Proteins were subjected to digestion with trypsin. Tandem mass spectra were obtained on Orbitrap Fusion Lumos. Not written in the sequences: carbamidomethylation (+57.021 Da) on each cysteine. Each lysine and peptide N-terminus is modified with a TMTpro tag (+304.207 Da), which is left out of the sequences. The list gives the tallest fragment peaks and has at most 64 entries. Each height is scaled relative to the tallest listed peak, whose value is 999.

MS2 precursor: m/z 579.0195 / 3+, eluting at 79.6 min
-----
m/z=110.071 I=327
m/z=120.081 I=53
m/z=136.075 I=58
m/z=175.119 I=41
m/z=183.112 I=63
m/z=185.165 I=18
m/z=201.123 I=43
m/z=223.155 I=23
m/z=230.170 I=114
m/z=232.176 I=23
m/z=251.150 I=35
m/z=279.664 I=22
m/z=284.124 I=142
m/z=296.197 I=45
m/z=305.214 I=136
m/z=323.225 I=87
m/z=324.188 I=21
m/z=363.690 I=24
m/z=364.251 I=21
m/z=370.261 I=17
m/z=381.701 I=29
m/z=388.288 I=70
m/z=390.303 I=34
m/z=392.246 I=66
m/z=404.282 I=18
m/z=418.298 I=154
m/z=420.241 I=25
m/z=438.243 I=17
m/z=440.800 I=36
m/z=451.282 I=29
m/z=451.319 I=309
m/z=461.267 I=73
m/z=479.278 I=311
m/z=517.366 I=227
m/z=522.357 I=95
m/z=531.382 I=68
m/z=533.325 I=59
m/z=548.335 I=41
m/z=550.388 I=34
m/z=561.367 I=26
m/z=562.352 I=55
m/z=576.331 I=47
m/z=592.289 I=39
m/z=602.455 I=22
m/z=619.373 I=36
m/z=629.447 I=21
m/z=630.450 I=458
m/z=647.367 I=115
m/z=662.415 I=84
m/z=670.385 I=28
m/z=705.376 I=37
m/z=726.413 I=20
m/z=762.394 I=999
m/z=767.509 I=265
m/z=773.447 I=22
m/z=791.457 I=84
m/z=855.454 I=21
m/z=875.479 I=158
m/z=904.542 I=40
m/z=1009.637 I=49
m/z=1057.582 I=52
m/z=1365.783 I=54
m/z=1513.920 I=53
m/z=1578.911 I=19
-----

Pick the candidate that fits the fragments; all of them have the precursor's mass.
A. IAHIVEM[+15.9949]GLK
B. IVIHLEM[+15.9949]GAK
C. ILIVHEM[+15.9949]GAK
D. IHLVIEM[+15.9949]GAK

B, sequence IVIHLEM[+15.9949]GAK. The b and y ions that match come to 2 for A, 10 for B, 8 for C and 8 for D.

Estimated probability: 0.99
Annotated peaks: {"110.07": "imm. H", "305.21": "tag ion", "390.30": "a1", "418.30": "b1", "440.80": "b5(2+)", "451.32": "y1", "517.37": "b2", "522.36": "y2", "561.37": "y3-H2O", "562.35": "y3-NH3", "602.46": "a3", "630.45": "b3", "662.42": "y4-CH4SO", "726.41": "y4", "767.51": "b4", "791.46": "y5-CH4SO", "855.45": "y5", "904.54": "y6-CH4SO", "1009.64": "b6"}